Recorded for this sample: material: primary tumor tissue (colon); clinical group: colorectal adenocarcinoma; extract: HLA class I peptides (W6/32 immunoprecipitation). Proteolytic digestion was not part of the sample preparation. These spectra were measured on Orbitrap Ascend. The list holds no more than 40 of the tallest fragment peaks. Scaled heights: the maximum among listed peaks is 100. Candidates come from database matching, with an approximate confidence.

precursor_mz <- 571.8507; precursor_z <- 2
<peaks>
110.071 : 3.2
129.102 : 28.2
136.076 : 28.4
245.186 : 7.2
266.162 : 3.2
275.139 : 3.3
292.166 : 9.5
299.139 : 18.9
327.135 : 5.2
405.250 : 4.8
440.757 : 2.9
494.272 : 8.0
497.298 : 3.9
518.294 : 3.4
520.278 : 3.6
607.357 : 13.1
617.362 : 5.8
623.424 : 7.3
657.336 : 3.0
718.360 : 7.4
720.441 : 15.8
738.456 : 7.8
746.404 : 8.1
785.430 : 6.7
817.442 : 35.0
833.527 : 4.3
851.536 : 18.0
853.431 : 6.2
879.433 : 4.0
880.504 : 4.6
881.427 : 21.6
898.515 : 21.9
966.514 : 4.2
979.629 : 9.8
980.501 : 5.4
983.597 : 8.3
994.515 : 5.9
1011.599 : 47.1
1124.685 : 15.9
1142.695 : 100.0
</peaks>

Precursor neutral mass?
1141.687 Da. Working: subtract the proton mass 1.00728 from the m/z, then multiply by 2.

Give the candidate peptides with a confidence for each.
YKIDHKLLL - 99%

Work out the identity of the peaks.
110.071 -> imm. H, 136.076 -> imm. Y, 245.186 -> y2+, 266.162 -> internal HK, 275.139 -> b2-NH3+, 292.166 -> b2+, 405.250 -> b3+, 440.757 -> b7-H2O++, 494.272 -> internal KIDH, 497.298 -> b8-H2O++, 520.278 -> b4+, 623.424 -> y5+, 657.336 -> b5+, 720.441 -> y6-H2O+, 738.456 -> y6+, 785.430 -> b6+, 833.527 -> y7-H2O+, 851.536 -> y7+, 880.504 -> b7-H2O+, 898.515 -> b7+, 979.629 -> y8+, 1011.599 -> b8+, 1142.695 -> precursor+
Another precursor seems to contribute: YYAEVETRI [z=2] - 327.135 -> b2+, 518.294 -> y4+, 617.362 -> y5+, 746.404 -> y6+, 817.442 -> y7+, 980.501 -> y8+